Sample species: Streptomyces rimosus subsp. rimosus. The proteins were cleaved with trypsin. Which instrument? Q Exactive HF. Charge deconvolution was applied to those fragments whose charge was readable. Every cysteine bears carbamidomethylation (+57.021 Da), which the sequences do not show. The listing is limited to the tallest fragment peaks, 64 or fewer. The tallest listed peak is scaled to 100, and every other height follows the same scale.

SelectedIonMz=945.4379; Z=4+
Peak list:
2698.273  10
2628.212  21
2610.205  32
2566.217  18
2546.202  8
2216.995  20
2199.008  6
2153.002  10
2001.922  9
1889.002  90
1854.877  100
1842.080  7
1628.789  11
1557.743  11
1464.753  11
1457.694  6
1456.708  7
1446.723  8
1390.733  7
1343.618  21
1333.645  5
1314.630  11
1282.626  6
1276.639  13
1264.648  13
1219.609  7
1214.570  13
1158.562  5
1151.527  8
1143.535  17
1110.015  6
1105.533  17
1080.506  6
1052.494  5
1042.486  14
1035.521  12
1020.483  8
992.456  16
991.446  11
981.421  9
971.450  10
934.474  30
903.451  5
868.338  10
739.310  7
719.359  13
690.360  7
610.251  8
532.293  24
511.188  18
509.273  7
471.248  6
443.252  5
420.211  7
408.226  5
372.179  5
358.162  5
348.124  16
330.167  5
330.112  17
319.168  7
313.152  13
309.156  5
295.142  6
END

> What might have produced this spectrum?
DTMYVEELVAPNTVNTM(+15.99)PEATLEATADHGEITGDK, confident

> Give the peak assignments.
319.168: y3 | 420.211: y4 | 719.359: y7 | 971.450: y9 | 1042.486: y10 | 1143.535: y11 | 1214.570: y12 | 1343.618: y13 | 1456.708: y14 | 1557.743: y15 | 1628.789: y16 | 1854.877: y18 | 2001.922: y19 | 2216.995: y21 | 2628.212: y25 | 1314.630: y25++ | 348.124: b3 | 511.188: b4 | 610.251: b5 | 739.310: b6 | 868.338: b7 | 981.421: b8 | 1080.506: b9 | 1151.527: b10 | 992.456: y19-H2O++ | 2153.002: y21-CH4SO | 2199.008: y21-H2O | 2610.205: y25-H2O | 330.112: b3-H2O | 295.142: int. PNT-H2O | 313.152: int. PNT | 358.162: int. VEE | 372.179: int. EEL | 471.248: int. VEEL

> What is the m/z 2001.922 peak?
The ion observed at m/z 2001.922 is y19. It represents the last 19 residues (MPEATLEATADHGEITGDK), charge 1+.